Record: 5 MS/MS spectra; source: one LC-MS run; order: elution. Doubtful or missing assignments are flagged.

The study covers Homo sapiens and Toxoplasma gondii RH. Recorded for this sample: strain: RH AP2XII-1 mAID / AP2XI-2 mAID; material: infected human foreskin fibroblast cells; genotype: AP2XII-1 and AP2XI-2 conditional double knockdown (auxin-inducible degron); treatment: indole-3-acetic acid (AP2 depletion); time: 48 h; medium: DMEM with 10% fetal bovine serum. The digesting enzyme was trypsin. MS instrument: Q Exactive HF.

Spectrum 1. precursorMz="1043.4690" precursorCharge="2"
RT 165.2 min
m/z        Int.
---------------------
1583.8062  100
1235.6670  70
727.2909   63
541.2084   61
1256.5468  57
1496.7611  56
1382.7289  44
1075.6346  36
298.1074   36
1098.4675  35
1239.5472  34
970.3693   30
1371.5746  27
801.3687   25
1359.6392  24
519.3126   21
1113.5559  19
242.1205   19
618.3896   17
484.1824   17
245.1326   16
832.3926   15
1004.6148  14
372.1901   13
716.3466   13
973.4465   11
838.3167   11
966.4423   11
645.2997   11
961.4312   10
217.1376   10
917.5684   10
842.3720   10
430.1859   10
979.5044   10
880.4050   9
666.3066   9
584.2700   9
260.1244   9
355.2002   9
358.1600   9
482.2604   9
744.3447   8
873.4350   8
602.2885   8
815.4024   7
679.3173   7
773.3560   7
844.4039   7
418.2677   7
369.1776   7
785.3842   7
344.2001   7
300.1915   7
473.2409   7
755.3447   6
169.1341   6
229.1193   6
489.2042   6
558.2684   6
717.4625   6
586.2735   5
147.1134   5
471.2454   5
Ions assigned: y1 +K (147.1134), y2 +C[Trioxidation] (298.1074), y3 +W (484.1824), y4 +G (541.2084), y5 +W (727.2909), y7 +NE (970.3693), y8 +K (1098.4675), y10 +GT (1256.5468), y11 +D (1371.5746), b2 +LM (245.1326), b3 +V (344.2001), b4 +E (473.2409), b5 +E (602.2885), b12 (1359.6392), b13++ +W (773.3560), y6-H2O (838.3167), b5-H2O (584.2700), a2 (217.1376), int VEE (358.1600), int KNE (372.1901), int WGW (430.1859), int VEEL (471.2454), int MVEE (489.2042), int KNEW (558.2684)
Leading candidate: LMVEELDGTKNEWGWC[Trioxidation]K
How sure: highly likely
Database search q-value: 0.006
Organism: Toxoplasma gondii

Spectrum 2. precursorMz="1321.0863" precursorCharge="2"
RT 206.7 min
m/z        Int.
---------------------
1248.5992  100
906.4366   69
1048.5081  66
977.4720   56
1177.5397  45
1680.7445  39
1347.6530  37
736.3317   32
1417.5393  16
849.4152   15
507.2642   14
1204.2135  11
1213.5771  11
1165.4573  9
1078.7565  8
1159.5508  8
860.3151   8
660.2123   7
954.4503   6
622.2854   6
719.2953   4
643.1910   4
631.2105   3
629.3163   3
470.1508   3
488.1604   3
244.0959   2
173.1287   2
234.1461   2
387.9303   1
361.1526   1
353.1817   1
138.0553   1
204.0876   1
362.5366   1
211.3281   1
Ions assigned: y2 +SK (234.1461), y4 +C[Carbamidomethyl]L (507.2642), y5 +D (622.2854), y6 +N (736.3317), y7 +L (849.4152), y8 +G (906.4366), y9 +A (977.4720), y10 +A (1048.5081), y11 +E (1177.5397), y12 +A (1248.5992), y13 +V (1347.6530), y16 +DSM (1680.7445), b8 (860.3151), y6-NH3 (719.2953), y11-H2O (1159.5508), a2 (173.1287), int C[Carbamidomethyl]LS (361.1526), int QDED (488.1604)
Leading candidate: SLQDEDGDVDSMVAEAAGLNDC[Carbamidomethyl]LSK as its M+2 isotope
How sure: almost certain
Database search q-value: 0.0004
Organism: Toxoplasma gondii

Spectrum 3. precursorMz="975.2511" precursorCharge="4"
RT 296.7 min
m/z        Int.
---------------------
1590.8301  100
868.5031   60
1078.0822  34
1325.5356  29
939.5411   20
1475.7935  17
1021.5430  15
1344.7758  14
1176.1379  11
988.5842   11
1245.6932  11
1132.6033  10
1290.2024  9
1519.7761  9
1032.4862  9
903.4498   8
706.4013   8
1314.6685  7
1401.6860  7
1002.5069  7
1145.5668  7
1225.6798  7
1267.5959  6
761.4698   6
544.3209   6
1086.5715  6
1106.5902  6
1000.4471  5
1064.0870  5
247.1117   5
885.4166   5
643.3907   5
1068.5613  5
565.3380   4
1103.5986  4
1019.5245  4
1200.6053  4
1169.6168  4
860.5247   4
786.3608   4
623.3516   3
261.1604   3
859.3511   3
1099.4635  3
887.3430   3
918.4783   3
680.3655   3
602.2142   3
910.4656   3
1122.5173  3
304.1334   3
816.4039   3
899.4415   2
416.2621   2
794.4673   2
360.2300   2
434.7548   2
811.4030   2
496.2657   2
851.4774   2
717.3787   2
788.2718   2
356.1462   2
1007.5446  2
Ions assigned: y2 +PM (247.1117), y3 +G (304.1334), b5 (496.2657), b7 +PL (706.4013), b9 +PD (918.4783), b10 +T (1019.5245), b11 +I (1132.6033), b12 +I (1245.6932), b12++ (623.3516), b13 +V (1344.7758), b14 +M (1475.7935), b15 +D (1590.8301), b19++ (1021.5430), b20++ +I (1078.0822), b22++ +PV (1176.1379), b23++ +V (1225.6798), y21-NH3++ (1145.5668), b10-NH3 (1002.5069), int PEE (356.1462), int PKPEI (565.3380)
Leading candidate: RGPANPLPDTIIVMDPKPEIPVVQPEEM[Oxidation]DEGVLGPM as its M+1 isotope
How sure: more likely than not
Other candidates: RGPANPLPDTIIVMDPKPEIPVVQ[Deamidated]PEEM[Oxidation]DEGVLGPM [less likely]
Deamidation and a 13C precursor both add about 1 Da.

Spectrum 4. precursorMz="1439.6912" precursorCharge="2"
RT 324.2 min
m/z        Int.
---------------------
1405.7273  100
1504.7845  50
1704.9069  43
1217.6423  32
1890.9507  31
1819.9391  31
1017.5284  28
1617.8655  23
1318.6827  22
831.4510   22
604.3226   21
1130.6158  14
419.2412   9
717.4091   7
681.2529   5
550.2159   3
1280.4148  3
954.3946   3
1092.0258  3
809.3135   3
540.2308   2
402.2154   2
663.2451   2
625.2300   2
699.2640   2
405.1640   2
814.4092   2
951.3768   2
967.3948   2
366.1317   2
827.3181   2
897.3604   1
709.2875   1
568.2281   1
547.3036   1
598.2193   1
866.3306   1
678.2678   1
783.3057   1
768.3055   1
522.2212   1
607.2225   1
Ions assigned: y3 +PFR (419.2412), y4 +Q (547.3036), y5 +G (604.3226), y6 +I (717.4091), y7 +N (831.4510), y8 +W (1017.5284), y9 +L (1130.6158), y10 +S (1217.6423), y11 +T (1318.6827), y12 +S (1405.7273), y13 +V (1504.7845), y14 +L (1617.8655), y15 +S (1704.9069), y16 +D (1819.9391), y17 +A (1890.9507), b4 (405.1640), b5 +Y (568.2281), b6 +M (699.2640), b7 +Q (827.3181), y3-NH3 (402.2154), y7-NH3 (814.4092), b5-H2O (550.2159), b6-H2O (681.2529), b7-H2O (809.3135), b9-H2O (967.3948), a5 (540.2308), int SDY (366.1317)
Leading candidate: TTSDYMQSAADSLVSTSLWNIGQPFR as its M+3 isotope
How sure: almost certain
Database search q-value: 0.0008

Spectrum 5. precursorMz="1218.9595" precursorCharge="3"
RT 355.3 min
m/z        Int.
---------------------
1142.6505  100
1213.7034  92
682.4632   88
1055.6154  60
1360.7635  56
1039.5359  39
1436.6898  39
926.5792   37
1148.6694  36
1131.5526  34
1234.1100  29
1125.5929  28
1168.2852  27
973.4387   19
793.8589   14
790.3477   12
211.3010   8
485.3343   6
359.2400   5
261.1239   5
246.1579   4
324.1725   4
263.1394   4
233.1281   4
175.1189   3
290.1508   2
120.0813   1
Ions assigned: y1 +R (175.1189), y2 +A (246.1579), y3 +I (359.2400), y6 +PLL (682.4632), y8 +ML (926.5792), y9 +E (1055.6154), y10 +S (1142.6505), y11 +A (1213.7034), y12 +F (1360.7635), b3 +FAA (290.1508), int PY-CO (233.1281), int PY (261.1239), int YV (263.1394), imm F (120.0813)
Leading candidate: FAAAQAIGQM[Oxidation]SLDQTPYVQEQFASEMLPLLIAR as its M+1 isotope
How sure: highly likely
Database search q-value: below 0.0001
Organism: Toxoplasma gondii